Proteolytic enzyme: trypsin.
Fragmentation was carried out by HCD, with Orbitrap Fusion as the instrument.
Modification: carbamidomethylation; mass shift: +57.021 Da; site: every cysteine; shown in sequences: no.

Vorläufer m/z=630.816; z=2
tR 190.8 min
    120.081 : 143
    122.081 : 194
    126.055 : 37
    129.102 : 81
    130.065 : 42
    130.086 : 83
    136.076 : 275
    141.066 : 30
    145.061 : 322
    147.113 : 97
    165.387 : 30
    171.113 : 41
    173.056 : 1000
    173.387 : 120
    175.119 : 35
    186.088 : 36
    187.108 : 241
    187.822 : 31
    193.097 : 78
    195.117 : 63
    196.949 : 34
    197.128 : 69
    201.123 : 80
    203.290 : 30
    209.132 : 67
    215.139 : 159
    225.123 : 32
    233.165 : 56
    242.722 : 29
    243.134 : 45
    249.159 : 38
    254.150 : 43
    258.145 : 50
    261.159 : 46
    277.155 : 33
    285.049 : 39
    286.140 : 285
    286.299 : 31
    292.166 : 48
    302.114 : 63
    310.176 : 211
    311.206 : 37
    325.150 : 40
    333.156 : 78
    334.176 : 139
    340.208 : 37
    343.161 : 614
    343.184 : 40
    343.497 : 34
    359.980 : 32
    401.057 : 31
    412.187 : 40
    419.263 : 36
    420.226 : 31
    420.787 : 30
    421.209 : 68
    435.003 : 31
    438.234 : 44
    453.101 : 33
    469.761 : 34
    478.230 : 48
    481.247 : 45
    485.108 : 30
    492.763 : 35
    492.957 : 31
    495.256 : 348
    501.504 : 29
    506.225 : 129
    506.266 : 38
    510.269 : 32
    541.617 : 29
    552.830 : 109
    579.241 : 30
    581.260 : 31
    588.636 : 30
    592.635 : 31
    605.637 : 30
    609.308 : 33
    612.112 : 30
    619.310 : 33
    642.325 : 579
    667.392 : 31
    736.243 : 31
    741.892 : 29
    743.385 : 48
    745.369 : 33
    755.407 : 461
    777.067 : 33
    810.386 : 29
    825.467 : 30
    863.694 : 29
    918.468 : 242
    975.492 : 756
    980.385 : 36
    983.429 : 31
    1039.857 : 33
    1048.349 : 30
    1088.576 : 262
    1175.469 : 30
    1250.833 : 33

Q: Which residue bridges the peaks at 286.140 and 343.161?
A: The difference is 57.021, which corresponds to glycine (G), residue mass 57.021.

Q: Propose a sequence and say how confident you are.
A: (carb)-EIGYLFGQYK - 90%

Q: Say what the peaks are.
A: imm F 120.08; y1-H2O 129.10; y1-NH3 130.09; imm Y 136.08; a1 145.06; y1 147.11; internal IG 171.11; b1 173.06; internal GQ 186.09; internal LF-CO 233.17; internal YL-CO 249.16; a2 258.15; internal LF 261.16; internal YL 277.16; b2 286.14; y2-H2O 292.17; y2 310.18; b3-H2O 325.15; internal FGQ 333.16; internal IGY 334.18; b3 343.16; y3-H2O 420.23; y3-NH3 421.21; y3 438.23; y4-NH3 478.23; internal GYLF 481.25; y4 495.26; b4 506.23; b5 619.31; y5 642.33; y6 755.41; y7 918.47; y8 975.49; y9 1088.58

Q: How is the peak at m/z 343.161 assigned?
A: The ion b3 gives the peak at m/z 343.161; it corresponds to the first 3 residues (EIG), charge 1+.